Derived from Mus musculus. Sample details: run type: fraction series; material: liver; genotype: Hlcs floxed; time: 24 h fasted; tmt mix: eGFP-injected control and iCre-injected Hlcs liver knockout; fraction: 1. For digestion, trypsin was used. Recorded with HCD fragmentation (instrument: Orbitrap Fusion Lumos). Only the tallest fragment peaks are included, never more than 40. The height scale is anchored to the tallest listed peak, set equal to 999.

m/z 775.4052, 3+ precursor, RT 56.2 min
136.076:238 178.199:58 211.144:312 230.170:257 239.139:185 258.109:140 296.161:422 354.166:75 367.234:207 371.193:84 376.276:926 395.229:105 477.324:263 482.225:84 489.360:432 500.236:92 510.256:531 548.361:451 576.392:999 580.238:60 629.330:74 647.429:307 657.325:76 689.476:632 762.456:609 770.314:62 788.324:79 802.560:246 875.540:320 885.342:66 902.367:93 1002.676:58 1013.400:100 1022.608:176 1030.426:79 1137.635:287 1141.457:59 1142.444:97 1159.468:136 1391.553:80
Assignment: QEIEC(cam)QNQEYSLLLSIK(tmt)
Certainty: firm, 99%
Calculated monoisotopic mass: 2323.1933 Da | Bonds covered: 13 of 16 | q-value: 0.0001 | From protein: Keratin, type I cytoskeletal 9 (KRT9, P35527) | Measured neutral mass: 2323.194 Da
Peak labels:
136.076 → imm. Y
230.170 → whole tag
258.109 → b2+
354.166 → b3-NH3+
371.193 → b3+
376.276 → y1+
482.225 → b4-H2O+
489.360 → y2+
500.236 → b4+
576.392 → y3+
689.476 → y4+
770.314 → b6-H2O+
788.324 → b6+
802.560 → y5+
885.342 → b7-NH3+
902.367 → b7+
1002.676 → y7+
1013.400 → b8-NH3+
1030.426 → b8+
1141.457 → b9-H2O+
1142.444 → b9-NH3+
1159.468 → b9+
1391.553 → b11-H2O+